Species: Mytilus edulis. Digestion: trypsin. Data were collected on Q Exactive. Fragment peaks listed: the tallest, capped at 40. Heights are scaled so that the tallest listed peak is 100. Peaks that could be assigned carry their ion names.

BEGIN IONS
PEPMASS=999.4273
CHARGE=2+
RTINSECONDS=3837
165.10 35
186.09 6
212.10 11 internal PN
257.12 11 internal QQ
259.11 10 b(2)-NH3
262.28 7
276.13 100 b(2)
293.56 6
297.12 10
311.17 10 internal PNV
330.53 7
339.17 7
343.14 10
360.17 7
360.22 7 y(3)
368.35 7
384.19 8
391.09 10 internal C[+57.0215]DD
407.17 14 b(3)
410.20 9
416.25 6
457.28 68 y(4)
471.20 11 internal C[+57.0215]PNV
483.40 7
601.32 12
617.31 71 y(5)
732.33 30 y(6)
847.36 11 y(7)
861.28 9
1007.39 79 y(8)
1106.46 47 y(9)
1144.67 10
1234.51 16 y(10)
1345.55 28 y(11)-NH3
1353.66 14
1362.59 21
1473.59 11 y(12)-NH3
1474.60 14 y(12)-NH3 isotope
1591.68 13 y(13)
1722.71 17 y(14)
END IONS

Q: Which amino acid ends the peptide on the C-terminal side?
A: Lysine, i.e. K.

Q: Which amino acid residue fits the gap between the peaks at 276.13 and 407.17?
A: Peak-to-peak difference 131.04; matches methionine (M), residue mass 131.04.

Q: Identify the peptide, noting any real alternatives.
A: FQMTQQQVC[+57.0215]DDC[+57.0215]PNVK
Certainty: very high
Also possible: none in contention

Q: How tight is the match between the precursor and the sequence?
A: Calc. m/z 999.4293, error -2.0 ppm.

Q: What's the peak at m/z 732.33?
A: m/z 732.33, ion y(6), the last 6 residues (DCPNVK), charge 1+.

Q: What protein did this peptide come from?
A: DNAJB11 (MEDL_48135, A0A8S3TPG5), residues 186 to 201.

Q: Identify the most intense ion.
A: The ion b(2) accounts for m/z 276.13: the first 2 residues (FQ), charge 1+.